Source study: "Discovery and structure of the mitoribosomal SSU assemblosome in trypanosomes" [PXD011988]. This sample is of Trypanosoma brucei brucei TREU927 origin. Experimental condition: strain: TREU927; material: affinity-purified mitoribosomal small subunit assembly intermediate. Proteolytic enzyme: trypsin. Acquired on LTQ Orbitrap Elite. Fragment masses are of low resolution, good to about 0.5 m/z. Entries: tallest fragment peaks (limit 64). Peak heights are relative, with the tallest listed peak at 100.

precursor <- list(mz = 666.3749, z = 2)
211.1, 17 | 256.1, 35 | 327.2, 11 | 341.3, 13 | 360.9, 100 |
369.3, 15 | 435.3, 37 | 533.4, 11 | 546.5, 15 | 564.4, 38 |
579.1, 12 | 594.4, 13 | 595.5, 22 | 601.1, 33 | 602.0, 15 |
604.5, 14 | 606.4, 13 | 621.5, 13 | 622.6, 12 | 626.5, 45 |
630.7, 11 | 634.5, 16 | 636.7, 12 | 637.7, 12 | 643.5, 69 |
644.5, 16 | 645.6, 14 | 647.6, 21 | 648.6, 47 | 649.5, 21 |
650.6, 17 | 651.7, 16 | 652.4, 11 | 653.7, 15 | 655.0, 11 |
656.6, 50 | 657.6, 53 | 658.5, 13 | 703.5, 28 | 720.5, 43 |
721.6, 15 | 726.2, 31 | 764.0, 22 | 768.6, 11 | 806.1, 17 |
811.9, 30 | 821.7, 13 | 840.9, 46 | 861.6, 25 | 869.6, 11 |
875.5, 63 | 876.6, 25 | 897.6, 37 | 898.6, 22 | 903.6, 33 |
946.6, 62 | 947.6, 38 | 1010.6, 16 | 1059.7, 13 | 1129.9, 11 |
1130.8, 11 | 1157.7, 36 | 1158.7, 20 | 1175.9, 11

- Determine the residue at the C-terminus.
  R, that is, arginine.

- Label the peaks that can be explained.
  435.3 (y3 +LFR); 564.4 (y4 +E); 720.5 (y5 +R); 595.5 (y10 2+); 256.1 (b3 +AAL); 369.3 (b4 +I); 897.6 (b9); 1010.6 (b10 +L); 1157.7 (b11 +F); 594.4 (b7-H2O); 341.3 (a4); 869.6 (a9); 657.6 (parent-H2O 2+); 721.6 (y5 iso1); 898.6 (b9 iso1); 1158.7 (b11 iso1)

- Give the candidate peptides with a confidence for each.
    AALIAGDRELFR (prob. 0.99)

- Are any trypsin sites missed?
  Total missed: 1 (after R8).